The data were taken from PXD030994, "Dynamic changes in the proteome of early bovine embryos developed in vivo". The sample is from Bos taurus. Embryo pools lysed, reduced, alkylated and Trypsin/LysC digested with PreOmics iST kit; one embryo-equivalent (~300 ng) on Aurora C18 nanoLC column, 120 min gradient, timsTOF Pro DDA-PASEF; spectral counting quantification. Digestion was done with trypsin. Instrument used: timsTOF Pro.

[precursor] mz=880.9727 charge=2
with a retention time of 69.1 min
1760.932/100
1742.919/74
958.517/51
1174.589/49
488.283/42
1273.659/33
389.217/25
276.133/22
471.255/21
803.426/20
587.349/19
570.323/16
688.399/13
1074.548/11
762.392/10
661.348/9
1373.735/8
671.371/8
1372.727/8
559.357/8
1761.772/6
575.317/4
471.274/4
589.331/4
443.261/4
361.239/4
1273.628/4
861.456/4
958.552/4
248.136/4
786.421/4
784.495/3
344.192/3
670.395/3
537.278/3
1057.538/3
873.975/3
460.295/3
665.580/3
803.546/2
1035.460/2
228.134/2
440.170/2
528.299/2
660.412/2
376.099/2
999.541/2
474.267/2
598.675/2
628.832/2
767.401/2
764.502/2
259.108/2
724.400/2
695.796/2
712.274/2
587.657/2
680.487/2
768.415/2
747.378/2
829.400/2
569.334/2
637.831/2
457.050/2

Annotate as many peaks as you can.
1760.932: parent
958.517: y9
1174.589: y11
488.283: b4
1273.659: y12
389.217: b3
276.133: b2
471.255: b4-NH3
803.426: b7
587.349: b5
570.323: b5-NH3
688.399: b6
762.392: y7
661.348: y6
1373.735: y13 13C
671.371: b6-NH3
1372.727: y13
559.357: a5
361.239: y3
861.456: y8
248.136: a2
670.395: b6-H2O
537.278: y10++
999.541: b9
259.108: b2-NH3
569.334: b5-H2O

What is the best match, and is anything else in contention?
1. QFIVVTDPVTNEGTLK (0.99)

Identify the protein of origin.
Cadherin-1 (CDH1, Q6R8F2), residues 422 to 437.

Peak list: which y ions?
y3, y6, y7, y8, y9, y10, y11, y12 and y13.

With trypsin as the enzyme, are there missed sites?
It has none.

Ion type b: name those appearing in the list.
b2, b3, b4, b5, b6, b7 and b9.